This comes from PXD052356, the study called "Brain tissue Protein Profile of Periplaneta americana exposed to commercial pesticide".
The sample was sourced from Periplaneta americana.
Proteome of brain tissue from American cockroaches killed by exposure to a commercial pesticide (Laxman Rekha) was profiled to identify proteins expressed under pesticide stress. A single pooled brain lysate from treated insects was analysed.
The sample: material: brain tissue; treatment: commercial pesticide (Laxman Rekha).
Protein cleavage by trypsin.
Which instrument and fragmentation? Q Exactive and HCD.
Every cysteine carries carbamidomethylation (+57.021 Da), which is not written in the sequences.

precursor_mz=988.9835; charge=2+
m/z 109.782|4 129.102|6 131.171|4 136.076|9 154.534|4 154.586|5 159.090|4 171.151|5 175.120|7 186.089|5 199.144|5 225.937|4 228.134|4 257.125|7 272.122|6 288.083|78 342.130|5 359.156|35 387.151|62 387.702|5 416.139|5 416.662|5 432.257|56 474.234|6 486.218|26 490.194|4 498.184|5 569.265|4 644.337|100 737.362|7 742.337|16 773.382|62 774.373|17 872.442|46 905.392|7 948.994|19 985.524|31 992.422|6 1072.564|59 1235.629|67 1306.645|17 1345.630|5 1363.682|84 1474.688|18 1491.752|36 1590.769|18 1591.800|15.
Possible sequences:
* DGDVVQGAYSLVEPDGTVR | 99%
Error: +1.9 ppm
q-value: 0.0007
Protein match: Uncharacterized protein (ANN_13467, A0ABQ8TJN0)
Protein positions: 169-187
Identified fragments:
immonium Y	136.076
internal VV-CO	171.151
y1	175.120
internal QG	186.089
internal VV	199.144
internal VQ	228.134
internal QGA	257.125
internal GDV	272.122
b3	288.083
internal EPD	342.130
a4	359.156
b4	387.151
y4	432.257
b5	486.218
y6	644.337
y14-H2O++	737.362
b8	742.337
y7	773.382
y8	872.442
b9	905.392
y9	985.524
b10	992.422
y10	1072.564
y11	1235.629
y12	1306.645
y13	1363.682
y14	1491.752